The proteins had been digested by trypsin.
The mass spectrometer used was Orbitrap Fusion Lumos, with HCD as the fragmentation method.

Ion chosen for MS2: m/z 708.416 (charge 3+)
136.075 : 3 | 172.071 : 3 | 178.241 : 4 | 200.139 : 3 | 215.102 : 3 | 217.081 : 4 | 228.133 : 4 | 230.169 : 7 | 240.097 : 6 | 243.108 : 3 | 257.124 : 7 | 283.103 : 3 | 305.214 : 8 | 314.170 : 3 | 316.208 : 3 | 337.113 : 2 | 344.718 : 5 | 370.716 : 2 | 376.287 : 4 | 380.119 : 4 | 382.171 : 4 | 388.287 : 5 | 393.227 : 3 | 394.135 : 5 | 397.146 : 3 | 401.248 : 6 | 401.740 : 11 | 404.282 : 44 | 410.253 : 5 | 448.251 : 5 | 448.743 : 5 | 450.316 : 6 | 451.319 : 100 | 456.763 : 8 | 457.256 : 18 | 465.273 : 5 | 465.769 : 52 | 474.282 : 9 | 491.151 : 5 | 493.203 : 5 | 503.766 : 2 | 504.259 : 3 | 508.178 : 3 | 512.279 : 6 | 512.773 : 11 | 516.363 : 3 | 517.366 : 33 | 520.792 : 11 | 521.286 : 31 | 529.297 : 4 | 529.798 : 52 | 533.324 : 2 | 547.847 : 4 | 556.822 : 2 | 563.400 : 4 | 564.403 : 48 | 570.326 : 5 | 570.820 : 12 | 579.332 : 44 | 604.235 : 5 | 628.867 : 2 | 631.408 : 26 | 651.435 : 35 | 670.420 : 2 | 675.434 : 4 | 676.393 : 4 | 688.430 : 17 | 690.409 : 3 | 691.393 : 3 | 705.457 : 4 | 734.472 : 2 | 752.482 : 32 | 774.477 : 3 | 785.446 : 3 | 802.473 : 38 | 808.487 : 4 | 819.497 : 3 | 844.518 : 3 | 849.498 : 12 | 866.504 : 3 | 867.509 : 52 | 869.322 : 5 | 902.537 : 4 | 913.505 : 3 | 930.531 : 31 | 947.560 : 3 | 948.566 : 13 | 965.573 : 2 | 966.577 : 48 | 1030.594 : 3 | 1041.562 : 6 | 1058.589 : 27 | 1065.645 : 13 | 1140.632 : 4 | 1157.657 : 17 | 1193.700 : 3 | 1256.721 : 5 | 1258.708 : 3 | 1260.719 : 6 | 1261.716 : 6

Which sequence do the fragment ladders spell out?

Precursor m/z 708.416 at 3+ works out to 2122.226 Da neutral mass.

The y ladder begins at 19.018 (water plus a proton) and is read from the C-terminus:
y1 451.319: +432.301 = K(+304.21)
y2 564.403: +113.084 = L/I
y3 651.435: +87.032 = S
y4 752.482: +101.047 = T
y5 867.509: +115.027 = D
y6 966.577: +99.068 = V
y7 1065.645: +99.068 = V
y8 1193.700: +128.055 = Q
Gap from the last y ion to MH+: 929.53 = a stretch that the mass alone does not identify

b-ion ladder, read starting at the N-terminus, from a single proton (1.007):
b1 404.282: +403.275 = V with the terminal +304.21
b2 517.366: +113.084 = L/I
b3 631.408: +114.042 = N
b4 688.430: +57.022 = G
b5 802.473: +114.043 = N
b6 930.531: +128.058 = Q
b7 1058.589: +128.058 = Q
b8 1157.657: +99.068 = V
b9 1256.721: +99.064 = V

The matched peptide reads (+304.21)-VLNGNQQVVDTSLK(+304.21) and has a calculated mass of 2122.224 Da. The steps do not tell L from I, so the letters chosen there are not shown by the ladders.

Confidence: very high
Fragment annotation: 451.32 = y1 +K(+304.21), 564.40 = y2 +L, 651.44 = y3 +S, 752.48 = y4 +T, 867.51 = y5 +D, 966.58 = y6 +V, 1065.65 = y7 +V, 533.32 = y7++, 1193.70 = y8 +Q, 404.28 = b1 +(+304.21)-V, 517.37 = b2 +L, 631.41 = b3 +N, 688.43 = b4 +G, 802.47 = b5 +N, 930.53 = b6 +Q, 1058.59 = b7 +Q, 1157.66 = b8 +V, 1256.72 = b9 +V, 734.47 = y4-H2O, 849.50 = y5-H2O, 948.57 = y6-H2O, 670.42 = b4-H2O, 785.45 = b5-NH3, 913.51 = b6-NH3, 1041.56 = b7-NH3, 1140.63 = b8-NH3, 376.29 = a1, 774.48 = a5, 902.54 = a6, 1030.59 = a7, 172.07 = internal NG, 200.14 = internal LN-CO, 215.10 = internal VD, 217.08 = internal DT, 228.13 = internal LN, 243.11 = internal NQ, 257.12 = internal QQ, 314.17 = internal VVD, 305.21 = cleaved tag